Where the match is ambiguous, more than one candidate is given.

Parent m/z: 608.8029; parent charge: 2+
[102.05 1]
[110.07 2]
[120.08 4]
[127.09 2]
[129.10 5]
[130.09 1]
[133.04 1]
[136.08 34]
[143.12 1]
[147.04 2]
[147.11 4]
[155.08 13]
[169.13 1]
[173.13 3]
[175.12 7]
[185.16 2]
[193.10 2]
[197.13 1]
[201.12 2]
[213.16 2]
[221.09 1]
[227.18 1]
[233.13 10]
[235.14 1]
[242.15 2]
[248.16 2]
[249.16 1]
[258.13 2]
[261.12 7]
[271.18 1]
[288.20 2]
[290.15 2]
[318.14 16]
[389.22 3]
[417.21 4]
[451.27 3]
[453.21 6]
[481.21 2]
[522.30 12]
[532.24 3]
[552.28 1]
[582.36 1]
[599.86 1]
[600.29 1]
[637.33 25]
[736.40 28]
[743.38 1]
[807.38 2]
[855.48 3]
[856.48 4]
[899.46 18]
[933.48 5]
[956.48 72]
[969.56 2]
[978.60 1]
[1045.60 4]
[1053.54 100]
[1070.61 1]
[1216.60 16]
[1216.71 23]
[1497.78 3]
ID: YPGYVDAYLR, 0.99
Mods: none
Bonds covered: 9 of 9
Precursor neutral mass: 1215.591 Da
Peak identities:
175.12	y1
288.20	y2
451.27	y3
522.30	y4
637.33	y5
736.40	y6
899.46	y7
956.48	y8
1053.54	y9
261.12	b2
318.14	b3
481.21	b4
271.18	y2-NH3
233.13	a2
290.15	a3
453.21	a4
600.29	precursor-NH3 2+
1216.60	precursor
127.09	internal PG-CO
155.08	internal PG
193.10	internal GY-CO
221.09	internal GY
417.21	internal PGYV
532.24	internal PGYVD
136.08	immonium Y

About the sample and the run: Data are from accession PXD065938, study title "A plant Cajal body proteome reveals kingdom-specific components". The biological source of the sample is Nicotiana benthamiana. The peptides come from proteins digested with trypsin. Fragment peaks have been charge-reduced to 1+ wherever their charge could be determined.